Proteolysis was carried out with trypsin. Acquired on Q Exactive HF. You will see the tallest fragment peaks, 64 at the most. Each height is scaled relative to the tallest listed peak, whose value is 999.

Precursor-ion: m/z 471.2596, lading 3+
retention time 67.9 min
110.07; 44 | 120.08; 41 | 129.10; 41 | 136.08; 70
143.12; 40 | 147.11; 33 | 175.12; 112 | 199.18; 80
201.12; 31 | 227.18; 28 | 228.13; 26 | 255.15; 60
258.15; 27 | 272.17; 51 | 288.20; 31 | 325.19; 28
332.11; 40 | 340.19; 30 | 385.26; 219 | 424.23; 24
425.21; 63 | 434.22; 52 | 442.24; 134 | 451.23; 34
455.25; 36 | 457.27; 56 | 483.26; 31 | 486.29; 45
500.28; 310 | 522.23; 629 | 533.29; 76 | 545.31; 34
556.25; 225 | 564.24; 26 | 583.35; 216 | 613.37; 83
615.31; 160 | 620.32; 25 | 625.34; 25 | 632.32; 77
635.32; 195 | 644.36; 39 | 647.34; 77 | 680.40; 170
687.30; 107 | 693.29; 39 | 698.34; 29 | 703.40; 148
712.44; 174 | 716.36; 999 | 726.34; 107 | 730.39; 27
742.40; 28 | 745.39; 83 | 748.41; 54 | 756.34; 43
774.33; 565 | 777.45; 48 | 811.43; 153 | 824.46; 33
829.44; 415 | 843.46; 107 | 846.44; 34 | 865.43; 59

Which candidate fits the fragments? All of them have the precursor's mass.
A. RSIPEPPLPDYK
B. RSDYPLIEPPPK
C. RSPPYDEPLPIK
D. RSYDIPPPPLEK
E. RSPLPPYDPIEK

Option D. b and y ion matches: 2 for A, 3 for B, 1 for C, 7 for D and 2 for E.

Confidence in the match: 99%
Annotation: b4 at 522.23, y5 at 583.35, b5 at 635.32, y6 at 680.40, imm. Y at 136.08, y7 at 777.45, y4 at 486.29, y1-H2O at 129.10, y1 at 147.11, y2-H2O at 258.15